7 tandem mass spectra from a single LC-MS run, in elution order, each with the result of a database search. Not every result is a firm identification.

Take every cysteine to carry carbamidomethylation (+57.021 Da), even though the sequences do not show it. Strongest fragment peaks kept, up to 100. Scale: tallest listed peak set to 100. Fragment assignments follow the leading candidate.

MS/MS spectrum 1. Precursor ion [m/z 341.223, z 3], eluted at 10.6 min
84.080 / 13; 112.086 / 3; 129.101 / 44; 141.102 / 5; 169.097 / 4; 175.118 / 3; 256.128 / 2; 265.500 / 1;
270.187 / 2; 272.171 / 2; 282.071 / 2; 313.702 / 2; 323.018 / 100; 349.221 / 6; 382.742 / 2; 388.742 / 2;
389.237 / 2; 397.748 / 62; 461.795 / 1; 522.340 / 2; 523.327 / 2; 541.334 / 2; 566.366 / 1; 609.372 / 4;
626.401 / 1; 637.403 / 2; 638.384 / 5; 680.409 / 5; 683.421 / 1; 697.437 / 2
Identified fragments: 397.748 -> y7²⁺; 84.080 -> Imm-K-NH3; 349.221 -> y6²⁺; 680.409 -> y6-NH3; 609.372 -> y5-NH3; 112.086 -> Imm-R-NH3; 175.118 -> y1; 313.702 -> y5²⁺; 389.237 -> y7-NH3²⁺; 270.187 -> y4²⁺; 388.742 -> y7-H2O²⁺; 697.437 -> y6; 523.327 -> internal PASPK[Trimethyl]; 256.128 -> internal PAS; 522.340 -> y4-NH3; 272.171 -> y2; 265.500 -> y7³⁺; 626.401 -> y5; 461.795 -> y8²⁺
Shortlist:
  VKPASPK[Trimethyl]PR (90%)
Molecular formula: C47H84N14O11
Backbone bonds with an ion: 7 of 8
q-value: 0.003
Species: Toxoplasma gondii
Neutral mass: 1020.647 Da

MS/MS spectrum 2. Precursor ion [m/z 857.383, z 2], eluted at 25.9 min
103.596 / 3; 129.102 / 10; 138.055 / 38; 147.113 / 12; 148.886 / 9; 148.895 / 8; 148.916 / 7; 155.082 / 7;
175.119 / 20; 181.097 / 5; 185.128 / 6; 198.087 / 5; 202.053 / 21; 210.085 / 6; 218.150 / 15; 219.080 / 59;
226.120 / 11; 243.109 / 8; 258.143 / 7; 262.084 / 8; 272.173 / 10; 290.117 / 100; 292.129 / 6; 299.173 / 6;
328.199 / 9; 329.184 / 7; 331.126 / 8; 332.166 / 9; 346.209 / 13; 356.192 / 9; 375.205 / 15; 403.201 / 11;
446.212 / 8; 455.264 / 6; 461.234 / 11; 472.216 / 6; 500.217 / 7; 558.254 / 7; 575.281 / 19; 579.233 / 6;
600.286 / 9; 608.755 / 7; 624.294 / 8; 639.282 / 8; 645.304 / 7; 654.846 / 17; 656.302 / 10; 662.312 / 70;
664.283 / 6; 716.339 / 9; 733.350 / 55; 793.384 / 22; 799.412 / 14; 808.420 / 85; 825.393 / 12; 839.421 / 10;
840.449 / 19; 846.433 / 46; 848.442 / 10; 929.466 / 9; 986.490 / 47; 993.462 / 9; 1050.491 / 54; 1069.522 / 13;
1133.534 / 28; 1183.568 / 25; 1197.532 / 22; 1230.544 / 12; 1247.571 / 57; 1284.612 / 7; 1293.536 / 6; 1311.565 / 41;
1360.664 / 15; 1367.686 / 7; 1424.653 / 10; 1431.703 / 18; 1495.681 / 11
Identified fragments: 290.117 -> b3; 662.312 -> y6; 219.080 -> b2; 733.350 -> y7; 846.433 -> y8; 1311.565 -> y12; 1197.532 -> y11; 575.281 -> y5; 375.205 -> a4; 218.150 -> y2; 346.209 -> y3; 147.113 -> y1; 226.120 -> b3-CH4SO; 461.234 -> y4; 1495.681 -> y14; 403.201 -> b4; 1424.653 -> y13; 129.102 -> y1-H2O; 328.199 -> y3-H2O; 332.166 -> internal M[Oxidation]AL; 155.082 -> b2-CH4SO; 500.217 -> b5-NH3; 329.184 -> y3-NH3; 558.254 -> y5-NH3; 299.173 -> internal ALN
Shortlist:
  AM[Oxidation]ALNM[Dioxidation]GMLASNDQAK (45%)
  AM[Oxidation]ALNMGM[Dioxidation]LASNDQAK (45%)
Same sequence; the site is what is uncertain.
Species: Toxoplasma gondii
Neutral mass: 1712.751 Da

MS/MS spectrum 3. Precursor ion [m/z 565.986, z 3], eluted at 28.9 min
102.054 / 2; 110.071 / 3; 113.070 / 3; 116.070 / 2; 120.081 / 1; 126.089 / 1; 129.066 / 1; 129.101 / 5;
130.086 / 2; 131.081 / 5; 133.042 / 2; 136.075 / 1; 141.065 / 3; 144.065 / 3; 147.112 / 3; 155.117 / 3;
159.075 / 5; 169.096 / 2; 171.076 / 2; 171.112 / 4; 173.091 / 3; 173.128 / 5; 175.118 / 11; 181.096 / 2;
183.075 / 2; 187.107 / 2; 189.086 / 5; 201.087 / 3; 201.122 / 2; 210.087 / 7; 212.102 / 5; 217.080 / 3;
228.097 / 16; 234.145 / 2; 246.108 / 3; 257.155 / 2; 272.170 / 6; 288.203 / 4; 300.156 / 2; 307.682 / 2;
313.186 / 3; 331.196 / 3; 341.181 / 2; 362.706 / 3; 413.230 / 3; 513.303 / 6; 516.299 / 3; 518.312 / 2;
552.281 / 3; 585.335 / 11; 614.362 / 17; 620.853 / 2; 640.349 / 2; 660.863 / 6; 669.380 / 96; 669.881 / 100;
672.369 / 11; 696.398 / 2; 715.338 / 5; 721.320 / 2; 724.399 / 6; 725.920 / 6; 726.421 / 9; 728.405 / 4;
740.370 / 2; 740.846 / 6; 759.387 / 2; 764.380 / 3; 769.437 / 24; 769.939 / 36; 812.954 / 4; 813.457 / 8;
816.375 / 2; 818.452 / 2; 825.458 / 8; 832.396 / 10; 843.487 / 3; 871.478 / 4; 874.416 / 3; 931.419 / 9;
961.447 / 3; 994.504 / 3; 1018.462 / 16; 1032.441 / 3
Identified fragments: 669.881 -> y12²⁺ iso1; 669.380 -> y12²⁺; 769.939 -> y14²⁺ iso1; 769.437 -> y14²⁺; 614.362 -> y5; 228.097 -> b3-H2O; 585.335 -> y10²⁺; 175.118 -> y1; 726.421 -> y13²⁺ iso1; 825.458 -> y7; 725.920 -> y13²⁺; 660.863 -> y12-NH3²⁺; 513.303 -> internal PAK[Trimethyl]SS; 131.081 -> a2; 159.075 -> b2; 871.478 -> b9; 728.405 -> y6; 288.203 -> y2; 812.954 -> y15²⁺; 413.230 -> y7²⁺; 246.108 -> b3; 843.487 -> a9; 141.065 -> b2-H2O; 307.682 -> y5²⁺; 341.181 -> b4-H2O; 620.853 -> y11²⁺
Shortlist:
  ASSLPAK[Trimethyl]SSPNPTQLR (75%)
Neutral mass: 1694.936 Da

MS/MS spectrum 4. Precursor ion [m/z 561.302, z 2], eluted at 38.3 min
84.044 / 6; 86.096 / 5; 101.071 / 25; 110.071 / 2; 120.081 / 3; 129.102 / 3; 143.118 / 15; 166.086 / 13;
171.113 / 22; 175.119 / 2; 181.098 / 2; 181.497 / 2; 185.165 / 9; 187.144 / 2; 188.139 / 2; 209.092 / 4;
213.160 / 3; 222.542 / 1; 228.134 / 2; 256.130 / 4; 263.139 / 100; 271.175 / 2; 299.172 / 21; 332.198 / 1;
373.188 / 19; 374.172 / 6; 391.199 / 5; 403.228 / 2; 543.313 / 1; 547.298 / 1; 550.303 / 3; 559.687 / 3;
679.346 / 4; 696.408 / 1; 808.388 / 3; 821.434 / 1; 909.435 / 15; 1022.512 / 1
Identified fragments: 909.435 -> y8; 185.165 -> a2; 84.044 -> Imm-E-H2O; 86.096 -> Imm-L/I; 679.346 -> y6; 120.081 -> Imm-F; 213.160 -> b2; 808.388 -> y7; 129.102 -> y1-H2O; 550.303 -> y5; 403.228 -> y4; 1022.512 -> y9; 332.198 -> y3
Shortlist:
  VITEEFANAK (90%)
Molecular formula: C50H80N12O17
Backbone bonds with an ion: 7 of 9
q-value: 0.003
Species: Toxoplasma gondii
Neutral mass: 1120.589 Da

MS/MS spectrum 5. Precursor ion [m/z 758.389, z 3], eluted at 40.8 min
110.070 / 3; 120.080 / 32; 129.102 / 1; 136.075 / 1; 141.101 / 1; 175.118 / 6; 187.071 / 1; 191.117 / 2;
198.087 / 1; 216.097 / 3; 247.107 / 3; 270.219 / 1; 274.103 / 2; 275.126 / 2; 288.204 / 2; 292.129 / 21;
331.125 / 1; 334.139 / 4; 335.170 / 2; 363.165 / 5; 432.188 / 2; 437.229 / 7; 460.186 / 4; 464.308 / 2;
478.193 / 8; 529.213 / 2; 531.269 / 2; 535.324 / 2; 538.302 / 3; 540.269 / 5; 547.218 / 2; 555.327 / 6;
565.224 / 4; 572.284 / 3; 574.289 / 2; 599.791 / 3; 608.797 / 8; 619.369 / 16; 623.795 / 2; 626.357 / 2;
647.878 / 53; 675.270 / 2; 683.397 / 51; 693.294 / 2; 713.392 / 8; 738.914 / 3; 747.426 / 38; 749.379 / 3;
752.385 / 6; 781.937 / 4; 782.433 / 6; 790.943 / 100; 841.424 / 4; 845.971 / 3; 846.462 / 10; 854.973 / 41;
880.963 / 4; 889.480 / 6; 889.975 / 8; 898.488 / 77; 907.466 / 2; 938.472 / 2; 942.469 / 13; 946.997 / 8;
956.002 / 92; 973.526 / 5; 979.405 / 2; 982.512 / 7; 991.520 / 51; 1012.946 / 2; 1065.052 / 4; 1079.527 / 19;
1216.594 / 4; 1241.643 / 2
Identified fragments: 790.943 -> y16²⁺; 956.002 -> y19²⁺; 898.488 -> y18²⁺; 647.878 -> y13²⁺; 991.520 -> y20²⁺; 683.397 -> y14²⁺; 854.973 -> y17²⁺; 747.426 -> y15²⁺; 120.080 -> Imm-F; 292.129 -> b3; 619.369 -> y12²⁺; 846.462 -> y17-NH3²⁺; 889.975 -> y18-NH3²⁺; 478.193 -> b5; 946.997 -> y19-H2O²⁺; 713.392 -> y7; 982.512 -> y20-H2O²⁺; 555.327 -> y5; 782.433 -> y16-NH3²⁺; 889.480 -> y18-H2O²⁺; 175.118 -> y1; 752.385 -> parent-H2O³⁺; 363.165 -> b4; 334.139 -> internal FAD; 460.186 -> b5-H2O; 781.937 -> y16-H2O²⁺; 565.224 -> b6; 1065.052 -> y21²⁺; 738.914 -> y15-NH3²⁺; 216.097 -> internal SQ; 845.971 -> y17-H2O²⁺; 538.302 -> y5-NH3; 675.270 -> b7-H2O; 626.357 -> y6; 693.294 -> b7; 547.218 -> b6-H2O; 535.324 -> y10²⁺; 979.405 -> b10; 335.170 -> a4; 274.103 -> internal ADS; 198.087 -> internal SQ-H2O; 187.071 -> internal AD; 331.125 -> internal DSQ
Shortlist:
  SGFADSQSQAGPAK[Trimethyl]SVSAPPVSR (85%)
Molecular formula: C97H157N29O34
Backbone bonds with an ion: 15 of 22
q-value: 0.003
Species: Toxoplasma gondii
Neutral mass: 2272.145 Da

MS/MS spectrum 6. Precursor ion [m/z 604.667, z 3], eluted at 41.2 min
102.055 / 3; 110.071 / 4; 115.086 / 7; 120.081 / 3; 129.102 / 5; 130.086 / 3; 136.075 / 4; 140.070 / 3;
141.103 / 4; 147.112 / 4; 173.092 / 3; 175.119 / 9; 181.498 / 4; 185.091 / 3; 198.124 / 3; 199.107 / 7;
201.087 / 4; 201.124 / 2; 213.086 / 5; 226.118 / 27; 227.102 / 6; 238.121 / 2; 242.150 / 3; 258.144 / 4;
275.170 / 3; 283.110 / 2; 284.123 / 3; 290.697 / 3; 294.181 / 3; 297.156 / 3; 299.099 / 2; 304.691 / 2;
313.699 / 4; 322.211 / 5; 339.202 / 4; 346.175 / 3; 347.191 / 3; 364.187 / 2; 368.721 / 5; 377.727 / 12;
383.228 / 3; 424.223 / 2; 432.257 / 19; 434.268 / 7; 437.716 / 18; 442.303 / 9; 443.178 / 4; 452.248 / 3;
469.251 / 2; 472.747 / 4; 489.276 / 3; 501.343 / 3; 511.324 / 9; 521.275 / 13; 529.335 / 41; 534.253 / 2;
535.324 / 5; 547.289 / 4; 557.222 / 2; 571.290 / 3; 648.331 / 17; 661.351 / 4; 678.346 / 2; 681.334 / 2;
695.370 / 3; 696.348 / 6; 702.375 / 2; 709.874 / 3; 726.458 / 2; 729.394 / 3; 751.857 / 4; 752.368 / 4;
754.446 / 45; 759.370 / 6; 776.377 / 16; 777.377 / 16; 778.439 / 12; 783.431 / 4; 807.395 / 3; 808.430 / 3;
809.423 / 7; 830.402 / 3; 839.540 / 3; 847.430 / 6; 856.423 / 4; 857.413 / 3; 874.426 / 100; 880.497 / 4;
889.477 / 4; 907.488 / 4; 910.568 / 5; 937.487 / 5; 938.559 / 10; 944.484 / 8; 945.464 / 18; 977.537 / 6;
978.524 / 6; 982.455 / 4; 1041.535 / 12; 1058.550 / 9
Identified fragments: none
Shortlist: no confident match
Neutral mass: 1810.979 Da

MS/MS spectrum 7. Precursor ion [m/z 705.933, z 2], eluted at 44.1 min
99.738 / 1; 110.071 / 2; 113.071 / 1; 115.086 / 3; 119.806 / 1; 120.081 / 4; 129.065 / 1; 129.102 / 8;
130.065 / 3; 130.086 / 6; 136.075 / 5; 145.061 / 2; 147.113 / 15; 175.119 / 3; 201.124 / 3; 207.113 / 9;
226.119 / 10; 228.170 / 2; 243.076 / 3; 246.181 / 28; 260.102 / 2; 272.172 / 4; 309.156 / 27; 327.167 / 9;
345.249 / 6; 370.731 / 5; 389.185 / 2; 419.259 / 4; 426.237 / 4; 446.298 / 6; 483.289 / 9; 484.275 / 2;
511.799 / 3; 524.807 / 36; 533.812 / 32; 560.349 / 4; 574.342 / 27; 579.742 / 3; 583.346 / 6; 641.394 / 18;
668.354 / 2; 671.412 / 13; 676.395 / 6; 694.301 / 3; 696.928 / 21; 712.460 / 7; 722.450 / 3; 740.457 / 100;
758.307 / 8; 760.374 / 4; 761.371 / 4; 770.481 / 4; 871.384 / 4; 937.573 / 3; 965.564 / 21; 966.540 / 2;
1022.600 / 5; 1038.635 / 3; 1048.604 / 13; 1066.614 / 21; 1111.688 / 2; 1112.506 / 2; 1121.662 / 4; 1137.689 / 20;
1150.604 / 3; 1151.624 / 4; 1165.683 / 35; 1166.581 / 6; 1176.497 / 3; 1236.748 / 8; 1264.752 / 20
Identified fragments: 740.457 -> b6; 524.807 -> b9-H2O²⁺; 1165.683 -> b10; 533.812 -> b9²⁺; 246.181 -> y2; 309.156 -> internal PQT-H2O; 574.342 -> b10-H2O²⁺; 965.564 -> b8; 696.928 -> parent-H2O²⁺; 1066.614 -> b9; 1264.752 -> b11; 1137.689 -> a10; 641.394 -> b5; 147.113 -> y1; 1048.604 -> b9-H2O; 671.412 -> y6; 226.119 -> internal PQ; 327.167 -> internal PQT; 483.289 -> b8²⁺; 129.102 -> y1-H2O; 712.460 -> a6; 130.086 -> y1-NH3; 446.298 -> y4; 345.249 -> y3; 583.346 -> b10²⁺; 370.731 -> b6²⁺; 419.259 -> b7²⁺; 770.481 -> y7; 426.237 -> internal VPQT; 937.573 -> a8; 722.450 -> b6-H2O; 201.124 -> internal TV; 1111.688 -> y10; 228.170 -> y2-H2O
Shortlist:
  EK[Trimethyl]IVEVPQTVVK (85%)
Molecular formula: C65H115N15O19
Backbone bonds with an ion: 8 of 11
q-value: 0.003
Species: Toxoplasma gondii
Neutral mass: 1409.851 Da

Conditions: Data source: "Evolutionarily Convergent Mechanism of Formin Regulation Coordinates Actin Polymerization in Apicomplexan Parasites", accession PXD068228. The sample was taken from Toxoplasma gondii ME49. Conditions of this sample: strain: ME49; extract: in-gel tryptic digest. Protease: trypsin. Analysis was carried out on Orbitrap Eclipse.